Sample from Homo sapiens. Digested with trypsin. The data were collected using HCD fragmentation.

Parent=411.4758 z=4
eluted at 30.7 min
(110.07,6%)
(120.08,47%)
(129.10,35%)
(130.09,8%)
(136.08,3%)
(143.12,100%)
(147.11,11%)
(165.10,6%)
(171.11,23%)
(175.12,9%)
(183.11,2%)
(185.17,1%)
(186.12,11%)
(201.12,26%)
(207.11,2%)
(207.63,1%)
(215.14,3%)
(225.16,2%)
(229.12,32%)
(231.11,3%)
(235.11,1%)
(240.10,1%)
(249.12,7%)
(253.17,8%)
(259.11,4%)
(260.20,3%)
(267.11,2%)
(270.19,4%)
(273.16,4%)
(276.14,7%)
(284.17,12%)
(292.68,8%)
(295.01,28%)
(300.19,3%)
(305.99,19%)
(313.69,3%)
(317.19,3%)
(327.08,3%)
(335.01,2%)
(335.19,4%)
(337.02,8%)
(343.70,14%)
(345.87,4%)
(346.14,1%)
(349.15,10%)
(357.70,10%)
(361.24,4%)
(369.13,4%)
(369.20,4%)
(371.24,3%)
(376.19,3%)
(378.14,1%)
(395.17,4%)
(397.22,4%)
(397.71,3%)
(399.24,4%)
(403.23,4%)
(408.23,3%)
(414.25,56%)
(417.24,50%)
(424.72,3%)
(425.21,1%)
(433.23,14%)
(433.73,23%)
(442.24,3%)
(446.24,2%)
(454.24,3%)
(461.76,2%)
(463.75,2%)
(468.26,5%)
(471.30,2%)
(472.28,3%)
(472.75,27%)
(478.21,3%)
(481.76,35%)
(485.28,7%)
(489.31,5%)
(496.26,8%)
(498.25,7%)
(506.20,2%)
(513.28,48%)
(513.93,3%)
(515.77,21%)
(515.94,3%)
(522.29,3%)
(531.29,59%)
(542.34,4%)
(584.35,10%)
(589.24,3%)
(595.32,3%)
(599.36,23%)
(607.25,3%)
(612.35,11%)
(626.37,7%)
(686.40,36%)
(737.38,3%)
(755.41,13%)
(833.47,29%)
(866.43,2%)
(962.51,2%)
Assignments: 175.12 y1 +R, 317.19 y3 +AA, 414.25 y4 +P, 207.63 y4(2+), 542.34 y5 +K, 599.36 y6 +G, 300.19 y6(2+), 686.40 y7 +S, 343.70 y7(2+), 833.47 y8 +F, 417.24 y8(2+), 962.51 y9 +E, 481.76 y9(2+), 531.29 y10(2+) +V, 397.22 y4-NH3, 335.19 y7-NH3(2+), 408.23 y8-H2O(2+), 472.75 y9-H2O(2+), 522.29 y10-H2O(2+), 273.16 internal-SGK, 376.19 internal-VEF, 120.08 immonium F
Proposed sequence: [Acetyl]-PSGKGIVEFSGKPAAR (fairly confident)
Modifications: acetylation on the N-terminus | Molecular formula: C73H119N21O22 | Monoisotopic mass: 1641.8839 Da | Error: -5.9 ppm | Share of listed intensity explained: 38% | Cleavages seen: 9 of 15 | From protein: Non-POU domain-containing octamer-binding protein (NONO, Q15233) | Location: 187-202 | Species: Homo sapiens | Observed mass: 1641.874 Da
Likely co-fragmented peptide: LRENVFQEHQTLK, charge 4, m/z 411.22; its peaks: 147.11 y1, 260.20 y2, 361.24 y3, 399.24 b3, 489.31 y4, 513.28 b4, 612.35 b5, 626.37 y5, 755.41 y6